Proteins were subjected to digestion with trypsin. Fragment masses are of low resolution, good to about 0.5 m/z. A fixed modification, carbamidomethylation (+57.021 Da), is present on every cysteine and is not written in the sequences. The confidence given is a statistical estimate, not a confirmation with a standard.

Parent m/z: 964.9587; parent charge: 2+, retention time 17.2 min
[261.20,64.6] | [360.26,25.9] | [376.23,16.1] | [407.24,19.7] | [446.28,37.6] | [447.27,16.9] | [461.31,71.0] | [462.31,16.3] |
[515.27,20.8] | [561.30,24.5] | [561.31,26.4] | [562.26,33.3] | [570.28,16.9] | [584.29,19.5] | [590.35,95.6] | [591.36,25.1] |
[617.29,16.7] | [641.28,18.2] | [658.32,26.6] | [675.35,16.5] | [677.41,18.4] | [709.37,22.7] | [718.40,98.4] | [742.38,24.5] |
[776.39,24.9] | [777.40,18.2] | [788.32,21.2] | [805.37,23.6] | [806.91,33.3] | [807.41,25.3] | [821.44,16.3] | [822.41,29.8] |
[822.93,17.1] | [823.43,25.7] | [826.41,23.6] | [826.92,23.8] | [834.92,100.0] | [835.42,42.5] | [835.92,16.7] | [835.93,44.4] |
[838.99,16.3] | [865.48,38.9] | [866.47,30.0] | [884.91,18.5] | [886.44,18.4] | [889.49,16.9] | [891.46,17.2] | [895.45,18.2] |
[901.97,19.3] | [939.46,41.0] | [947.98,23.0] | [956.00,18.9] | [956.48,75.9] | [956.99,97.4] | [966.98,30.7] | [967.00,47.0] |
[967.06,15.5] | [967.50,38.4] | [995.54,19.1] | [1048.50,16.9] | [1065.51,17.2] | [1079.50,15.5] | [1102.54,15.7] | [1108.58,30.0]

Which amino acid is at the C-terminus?
Lysine (K).

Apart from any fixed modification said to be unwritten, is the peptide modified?
No, none.

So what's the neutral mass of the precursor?
1927.903 Da, where the mass equals 2 times (m/z − 1.00728).

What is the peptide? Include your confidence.
FIGQDNFNQFQETVNK [very high]

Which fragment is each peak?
{"y3": 360.26, "y4": 461.31, "y5": 590.35, "y6": 718.40, "y7": 865.48, "y12++": 742.38, "y14++": 834.92, "y15++": 891.46, "b4": 446.28, "b5": 561.31, "b6": 675.35, "b7": 822.41, "b6-NH3": 658.32, "b7-NH3": 805.37, "y2 or b2": 261.20, "parent-H2O++": 956.00, "y4 isotope": 462.31, "y5 isotope": 591.36}